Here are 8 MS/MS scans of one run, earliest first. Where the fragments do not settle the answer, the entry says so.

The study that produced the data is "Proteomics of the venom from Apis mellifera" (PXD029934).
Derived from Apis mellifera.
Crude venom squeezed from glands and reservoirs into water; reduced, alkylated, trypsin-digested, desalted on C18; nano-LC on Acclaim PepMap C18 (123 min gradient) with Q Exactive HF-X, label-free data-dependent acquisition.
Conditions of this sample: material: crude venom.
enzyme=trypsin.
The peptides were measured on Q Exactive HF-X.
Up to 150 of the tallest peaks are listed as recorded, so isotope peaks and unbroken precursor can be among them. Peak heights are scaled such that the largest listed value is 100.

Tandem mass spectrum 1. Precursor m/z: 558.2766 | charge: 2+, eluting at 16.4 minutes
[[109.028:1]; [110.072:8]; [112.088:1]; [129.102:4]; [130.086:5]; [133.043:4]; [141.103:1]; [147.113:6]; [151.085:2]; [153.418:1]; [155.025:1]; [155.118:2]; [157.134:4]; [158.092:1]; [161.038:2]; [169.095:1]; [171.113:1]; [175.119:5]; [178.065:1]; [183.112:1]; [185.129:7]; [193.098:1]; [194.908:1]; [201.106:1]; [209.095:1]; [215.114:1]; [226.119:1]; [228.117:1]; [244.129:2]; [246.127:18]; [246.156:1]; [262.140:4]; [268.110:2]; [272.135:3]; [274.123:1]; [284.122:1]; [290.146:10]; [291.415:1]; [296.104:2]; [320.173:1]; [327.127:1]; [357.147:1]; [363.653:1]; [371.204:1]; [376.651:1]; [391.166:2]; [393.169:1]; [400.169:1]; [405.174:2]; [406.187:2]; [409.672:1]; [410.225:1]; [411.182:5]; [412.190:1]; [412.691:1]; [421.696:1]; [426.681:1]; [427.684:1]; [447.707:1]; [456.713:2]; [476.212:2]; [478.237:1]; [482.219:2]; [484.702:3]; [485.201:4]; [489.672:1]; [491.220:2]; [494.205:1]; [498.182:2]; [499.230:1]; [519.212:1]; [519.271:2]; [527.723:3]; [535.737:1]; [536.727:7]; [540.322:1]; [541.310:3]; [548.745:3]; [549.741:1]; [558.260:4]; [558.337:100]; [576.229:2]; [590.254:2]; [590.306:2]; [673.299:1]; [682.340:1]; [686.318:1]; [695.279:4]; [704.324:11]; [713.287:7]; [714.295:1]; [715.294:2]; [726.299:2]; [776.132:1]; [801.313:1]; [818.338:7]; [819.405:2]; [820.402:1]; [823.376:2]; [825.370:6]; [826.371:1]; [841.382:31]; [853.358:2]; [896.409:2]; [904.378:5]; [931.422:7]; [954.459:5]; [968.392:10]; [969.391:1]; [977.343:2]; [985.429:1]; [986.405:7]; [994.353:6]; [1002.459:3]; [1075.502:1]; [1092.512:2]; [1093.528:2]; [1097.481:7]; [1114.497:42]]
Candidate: IALNNNAN(deam)DR
Chance of being right: 0.99
Mods: deamidation on N8 | Share of listed intensity explained: 12% | Bonds covered: 8 of 9 | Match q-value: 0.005 | Protein match: Hyaluronidase (Q08169) | Neutral mass: 1114.539 Da | Order not shown by the fragments: none
Peaks accounted for: 175.12 (y1); 290.15 (y2); 405.17 (y3); 476.21 (y4); 590.25 (y5); 818.34 (y7); 409.67 (y7^2+); 931.42 (y8); 1002.46 (y9); 185.13 (b2); 158.09 (y1-NH3); 272.14 (y2-H2O); 801.31 (y7-NH3); 985.43 (y9-NH3); 157.13 (a2); 112.09 (immonium R-NH3)

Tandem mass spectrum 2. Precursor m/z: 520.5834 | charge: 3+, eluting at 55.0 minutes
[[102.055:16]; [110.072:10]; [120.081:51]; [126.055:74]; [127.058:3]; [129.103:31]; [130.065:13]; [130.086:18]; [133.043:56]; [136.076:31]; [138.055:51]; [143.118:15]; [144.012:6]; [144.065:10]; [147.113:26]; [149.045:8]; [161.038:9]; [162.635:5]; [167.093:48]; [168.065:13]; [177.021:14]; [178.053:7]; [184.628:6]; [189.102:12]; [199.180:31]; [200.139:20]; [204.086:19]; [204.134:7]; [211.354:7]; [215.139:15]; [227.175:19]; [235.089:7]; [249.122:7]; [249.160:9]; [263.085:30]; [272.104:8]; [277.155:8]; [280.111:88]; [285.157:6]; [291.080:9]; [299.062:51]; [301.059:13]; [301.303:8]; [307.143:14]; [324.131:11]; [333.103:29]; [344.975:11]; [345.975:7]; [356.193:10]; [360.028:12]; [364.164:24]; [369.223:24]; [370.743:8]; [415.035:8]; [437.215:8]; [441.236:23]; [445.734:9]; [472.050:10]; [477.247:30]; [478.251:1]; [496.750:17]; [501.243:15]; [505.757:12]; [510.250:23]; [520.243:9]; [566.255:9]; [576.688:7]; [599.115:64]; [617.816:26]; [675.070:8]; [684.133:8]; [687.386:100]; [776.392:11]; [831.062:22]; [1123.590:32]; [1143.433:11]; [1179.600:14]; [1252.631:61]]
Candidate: C(cam)FELEH(cam)PIIGC(cam)K
Chance of being right: 0.70
Alternative assignments: another sequence or form - 0.30
Neutral mass: 1558.728 Da
Peaks accounted for: 147.11 (y1); 307.14 (y2); 364.16 (y3); 477.25 (y4); 687.39 (y6); 441.24 (y7^2+); 505.76 (y8^2+); 1123.59 (y9); 1252.63 (y10); 129.10 (y1-H2O); 130.09 (y1-NH3); 496.75 (y8-H2O^2+); 617.82 (y10-H2O^2+); 133.04 (a1); 280.11 (a2); 437.22 (int. LEH(cam)); 566.26 (int. ELEH(cam)); 102.06 (immonium E); 110.07 (immonium H); 120.08 (immonium F); 478.25 (y4 isotope)

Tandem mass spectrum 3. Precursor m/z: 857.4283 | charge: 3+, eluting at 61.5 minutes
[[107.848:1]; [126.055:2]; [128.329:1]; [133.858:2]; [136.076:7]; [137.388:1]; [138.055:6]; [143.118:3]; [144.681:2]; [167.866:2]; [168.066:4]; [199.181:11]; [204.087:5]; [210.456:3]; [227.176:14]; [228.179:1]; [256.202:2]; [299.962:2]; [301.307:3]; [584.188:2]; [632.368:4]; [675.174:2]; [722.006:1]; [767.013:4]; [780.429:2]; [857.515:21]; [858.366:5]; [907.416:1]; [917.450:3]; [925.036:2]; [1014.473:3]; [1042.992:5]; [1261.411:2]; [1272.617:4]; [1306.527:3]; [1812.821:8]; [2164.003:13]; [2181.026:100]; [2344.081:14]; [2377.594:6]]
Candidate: IIYPGTLWC(cam)GHGNK(cam)SSGPNELGR
Chance of being right: 0.20
Alternative assignments: IIYPGTLWC(cam)GHGNKSSGPNE(cam)LGR - 0.15; another sequence or form - 0.65
Neutral mass: 2569.263 Da
Peaks accounted for (best match): 1812.82 (y16); 2181.03 (y20); 2344.08 (y21); 227.18 (b2); 2164.00 (y20-NH3); 199.18 (a2); 136.08 (immonium Y); 228.18 (b2 isotope)

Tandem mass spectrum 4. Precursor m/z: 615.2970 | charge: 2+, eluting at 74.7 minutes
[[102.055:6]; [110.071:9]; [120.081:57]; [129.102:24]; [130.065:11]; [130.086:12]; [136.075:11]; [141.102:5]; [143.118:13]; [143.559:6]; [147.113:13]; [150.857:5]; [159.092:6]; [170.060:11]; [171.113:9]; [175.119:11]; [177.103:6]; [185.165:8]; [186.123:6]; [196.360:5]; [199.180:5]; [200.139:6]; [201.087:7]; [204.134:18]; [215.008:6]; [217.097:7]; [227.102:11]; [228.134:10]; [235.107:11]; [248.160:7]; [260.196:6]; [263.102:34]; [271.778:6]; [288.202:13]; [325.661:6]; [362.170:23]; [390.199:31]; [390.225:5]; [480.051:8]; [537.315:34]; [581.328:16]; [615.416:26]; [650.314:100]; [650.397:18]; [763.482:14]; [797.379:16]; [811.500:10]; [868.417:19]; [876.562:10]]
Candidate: FDVAFPYGE(cam)K
Chance of being right: 0.70
Alternative assignments: another sequence or form - 0.30
Neutral mass: 1228.579 Da
Peaks accounted for: 147.11 (y1); 390.20 (y3); 650.31 (y5); 325.66 (y5^2+); 797.38 (y6); 868.42 (y7); 263.10 (b2); 362.17 (b3); 129.10 (y1-H2O); 130.09 (y1-NH3); 235.11 (a2); 143.12 (int. VA-CO); 171.11 (int. VA); 120.08 (immonium F); 136.08 (immonium Y)

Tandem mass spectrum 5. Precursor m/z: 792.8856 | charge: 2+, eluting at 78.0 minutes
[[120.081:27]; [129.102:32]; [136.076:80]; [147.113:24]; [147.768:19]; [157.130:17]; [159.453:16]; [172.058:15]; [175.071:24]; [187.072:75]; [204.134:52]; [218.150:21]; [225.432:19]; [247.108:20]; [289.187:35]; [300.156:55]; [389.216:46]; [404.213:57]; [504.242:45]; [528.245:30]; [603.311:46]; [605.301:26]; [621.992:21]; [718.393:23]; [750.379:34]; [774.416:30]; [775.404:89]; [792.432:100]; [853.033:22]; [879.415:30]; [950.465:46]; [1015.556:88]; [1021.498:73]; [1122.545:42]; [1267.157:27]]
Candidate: EGLYTAAEFVD(cam)NAK
Chance of being right: 0.35
Alternative assignments: another sequence or form - 0.65
Neutral mass: 1583.757 Da
Peaks accounted for: 147.11 (y1); 218.15 (y2); 504.24 (y4); 603.31 (y5); 750.38 (y6); 879.42 (y7); 950.47 (y8); 1021.50 (y9); 1122.55 (y10); 187.07 (b2); 300.16 (b3); 129.10 (y1-H2O); 120.08 (immonium F); 136.08 (immonium Y)

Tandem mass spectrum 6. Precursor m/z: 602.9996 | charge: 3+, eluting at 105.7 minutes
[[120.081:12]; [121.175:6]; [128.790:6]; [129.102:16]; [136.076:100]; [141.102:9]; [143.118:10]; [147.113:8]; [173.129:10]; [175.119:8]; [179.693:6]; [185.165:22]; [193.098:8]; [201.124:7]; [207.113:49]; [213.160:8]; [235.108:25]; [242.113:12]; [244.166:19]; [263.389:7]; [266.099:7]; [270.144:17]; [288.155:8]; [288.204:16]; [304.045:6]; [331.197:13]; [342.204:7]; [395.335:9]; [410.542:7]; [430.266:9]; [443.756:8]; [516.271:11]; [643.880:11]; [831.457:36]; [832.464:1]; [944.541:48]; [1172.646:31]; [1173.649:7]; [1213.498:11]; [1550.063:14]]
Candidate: YASSIIDIITK(cam)DVSPK
Chance of being right: 0.45
Alternative assignments: YASSIIDIITKD(cam)VSPK - 0.30; another sequence or form - 0.25
Neutral mass: 1805.977 Da
Peaks accounted for (best match): 147.11 (y1); 244.17 (y2); 331.20 (y3); 430.27 (y4); 831.46 (y7); 944.54 (y8); 1172.65 (y10); 235.11 (b2); 129.10 (y1-H2O); 207.11 (a2); 173.13 (int. SI-CO); 201.12 (int. SI); 270.14 (int. SSI-H2O); 288.16 (int. SSI); 342.20 (int. IID); 136.08 (immonium Y); 832.46 (y7 isotope); 1173.65 (y10 isotope)

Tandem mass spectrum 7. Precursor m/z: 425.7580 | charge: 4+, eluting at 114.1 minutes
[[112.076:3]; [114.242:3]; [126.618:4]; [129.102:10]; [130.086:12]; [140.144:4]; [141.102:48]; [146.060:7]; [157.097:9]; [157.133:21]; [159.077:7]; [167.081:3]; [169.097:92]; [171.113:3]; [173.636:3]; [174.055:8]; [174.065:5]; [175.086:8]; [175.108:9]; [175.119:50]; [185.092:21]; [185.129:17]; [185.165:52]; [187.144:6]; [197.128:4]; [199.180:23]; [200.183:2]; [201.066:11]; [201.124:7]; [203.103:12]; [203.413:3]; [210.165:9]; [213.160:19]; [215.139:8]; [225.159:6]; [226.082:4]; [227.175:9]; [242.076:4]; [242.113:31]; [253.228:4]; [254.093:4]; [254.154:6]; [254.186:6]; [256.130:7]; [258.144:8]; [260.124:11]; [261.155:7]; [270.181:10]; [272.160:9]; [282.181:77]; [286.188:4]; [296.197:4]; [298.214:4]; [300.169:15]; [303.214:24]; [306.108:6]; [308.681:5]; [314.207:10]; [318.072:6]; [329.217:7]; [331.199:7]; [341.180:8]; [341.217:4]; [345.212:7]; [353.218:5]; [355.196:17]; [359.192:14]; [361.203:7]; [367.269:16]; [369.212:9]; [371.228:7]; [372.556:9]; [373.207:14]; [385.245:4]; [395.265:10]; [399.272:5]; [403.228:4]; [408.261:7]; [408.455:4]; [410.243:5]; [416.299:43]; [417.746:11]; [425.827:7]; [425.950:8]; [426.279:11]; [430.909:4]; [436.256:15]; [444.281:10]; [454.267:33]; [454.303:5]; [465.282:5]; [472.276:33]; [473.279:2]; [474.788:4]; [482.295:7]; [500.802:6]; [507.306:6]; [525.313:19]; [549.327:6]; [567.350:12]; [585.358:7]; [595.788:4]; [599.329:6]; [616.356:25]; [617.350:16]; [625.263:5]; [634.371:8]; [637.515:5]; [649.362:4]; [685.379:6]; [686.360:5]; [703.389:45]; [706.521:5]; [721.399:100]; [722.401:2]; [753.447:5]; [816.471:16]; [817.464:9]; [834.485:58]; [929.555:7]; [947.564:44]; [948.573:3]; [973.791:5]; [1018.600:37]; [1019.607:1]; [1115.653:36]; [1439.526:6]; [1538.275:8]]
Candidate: VLTTGLPALISW(diox)IKR
Chance of being right: 0.90
Mods: dioxidation on W12 | Share of listed intensity explained: 73% | Bonds covered: 12 of 14 | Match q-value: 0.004 | Protein match: Melittin (MELT, P01501) | Neutral mass: 1699.003 Da | Order not shown by the fragments: V1-L2, T4-G5
Peaks accounted for: 175.12 (y1); 303.21 (y2); 416.30 (y3); 634.37 (y4); 721.40 (y5); 361.20 (y5^2+); 834.49 (y6); 417.75 (y6^2+); 947.56 (y7); 1018.60 (y8); 1115.65 (y9); 372.56 (y9^3+); 213.16 (b2); 314.21 (b3); 472.28 (b5); 585.36 (b6); 753.45 (b8); 286.19 (y2-NH3); 399.27 (y3-NH3); 616.36 (y4-H2O); 617.35 (y4-NH3); 703.39 (y5-H2O); 816.47 (y6-H2O); 817.46 (y6-NH3); 929.56 (y7-H2O); 465.28 (y7-H2O^2+); 500.80 (y8-H2O^2+); 549.33 (y9-H2O^2+); 296.20 (b3-H2O); 454.27 (b5-H2O); 567.35 (b6-H2O); 185.17 (a2); 444.28 (a5); 141.10 (int. PA-CO); 157.13 (int. AL-CO); 159.08 (int. TG); 169.10 (int. PA); 171.11 (int. GL); 175.11 (int. TT-CO); 185.09 (int. TT-H2O); 185.13 (int. AL); 187.14 (int. LT-CO); 197.13 (int. LT-H2O); 199.18 (int. LI-CO); 201.12 (int. IS); 203.10 (int. TT); 215.14 (int. LT); 227.18 (int. LI); 242.11 (int. TTG-H2O); 260.12 (int. TTG); 272.16 (int. TGL); 282.18 (int. LPA); 298.21 (int. ALI); 306.11 (int. SW(diox)); 369.21 (int. TGLP); 373.21 (int. LTTG); 385.25 (int. ALIS); 395.27 (int. LPAL); 482.30 (int. PALIS); 200.18 (int. LI-CO isotope); 473.28 (b5 isotope); 722.40 (y5 isotope); 948.57 (y7 isotope); 1019.61 (y8 isotope)

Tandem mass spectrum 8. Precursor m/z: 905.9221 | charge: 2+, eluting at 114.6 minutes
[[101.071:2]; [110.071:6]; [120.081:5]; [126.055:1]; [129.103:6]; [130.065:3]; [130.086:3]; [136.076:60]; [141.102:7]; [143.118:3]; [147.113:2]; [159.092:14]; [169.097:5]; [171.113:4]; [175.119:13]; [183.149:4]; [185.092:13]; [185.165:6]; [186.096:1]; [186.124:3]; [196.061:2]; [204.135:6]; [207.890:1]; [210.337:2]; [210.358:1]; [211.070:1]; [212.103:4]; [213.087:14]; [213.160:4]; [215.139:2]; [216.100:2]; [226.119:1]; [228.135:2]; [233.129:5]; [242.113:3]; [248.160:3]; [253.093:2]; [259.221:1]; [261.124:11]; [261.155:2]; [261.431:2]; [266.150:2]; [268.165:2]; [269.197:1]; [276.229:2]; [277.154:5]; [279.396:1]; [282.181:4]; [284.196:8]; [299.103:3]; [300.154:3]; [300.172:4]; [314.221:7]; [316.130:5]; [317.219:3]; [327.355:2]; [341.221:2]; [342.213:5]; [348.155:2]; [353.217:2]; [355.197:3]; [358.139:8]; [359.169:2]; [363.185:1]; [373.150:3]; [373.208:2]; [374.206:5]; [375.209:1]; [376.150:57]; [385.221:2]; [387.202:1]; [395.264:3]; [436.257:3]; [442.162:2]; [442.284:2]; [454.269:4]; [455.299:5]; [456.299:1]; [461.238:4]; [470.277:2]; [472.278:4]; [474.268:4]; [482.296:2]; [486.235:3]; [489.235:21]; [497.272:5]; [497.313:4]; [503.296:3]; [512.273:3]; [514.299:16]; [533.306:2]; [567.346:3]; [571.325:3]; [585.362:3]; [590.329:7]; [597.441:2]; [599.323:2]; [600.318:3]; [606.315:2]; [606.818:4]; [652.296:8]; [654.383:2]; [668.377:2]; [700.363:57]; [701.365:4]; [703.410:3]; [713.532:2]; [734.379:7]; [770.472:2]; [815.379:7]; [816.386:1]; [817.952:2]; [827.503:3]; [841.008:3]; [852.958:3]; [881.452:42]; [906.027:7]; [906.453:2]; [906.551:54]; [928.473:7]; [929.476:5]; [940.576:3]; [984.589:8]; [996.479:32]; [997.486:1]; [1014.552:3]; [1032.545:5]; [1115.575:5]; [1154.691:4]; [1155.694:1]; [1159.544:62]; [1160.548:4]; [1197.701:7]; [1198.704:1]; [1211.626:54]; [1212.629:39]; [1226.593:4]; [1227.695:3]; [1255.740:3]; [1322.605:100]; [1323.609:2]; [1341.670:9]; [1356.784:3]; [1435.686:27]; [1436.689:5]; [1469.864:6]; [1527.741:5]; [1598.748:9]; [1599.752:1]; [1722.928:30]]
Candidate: DPYLYYDFYPLE(cam)R
Chance of being right: 0.40
Alternative assignments: another sequence or form - 0.60
Neutral mass: 1809.830 Da
Peaks accounted for: 175.12 (y1); 474.27 (y3); 571.33 (y4); 734.38 (y5); 881.45 (y6); 996.48 (y7); 1159.54 (y8); 1322.61 (y9); 1435.69 (y10); 1598.75 (y11); 213.09 (b2); 376.15 (b3); 489.24 (b4); 652.30 (b5); 358.14 (b3-H2O); 185.09 (a2); 348.16 (a3); 461.24 (a4); 233.13 (int. PY-CO); 261.12 (int. PY); 277.15 (int. YL); 300.15 (int. LE(cam)); 374.21 (int. PYL); 442.16 (int. YYD); 120.08 (immonium F); 136.08 (immonium Y); 186.10 (a2 isotope); 375.21 (int. PYL isotope); 997.49 (y7 isotope); 1160.55 (y8 isotope); 1323.61 (y9 isotope); 1436.69 (y10 isotope); 1599.75 (y11 isotope)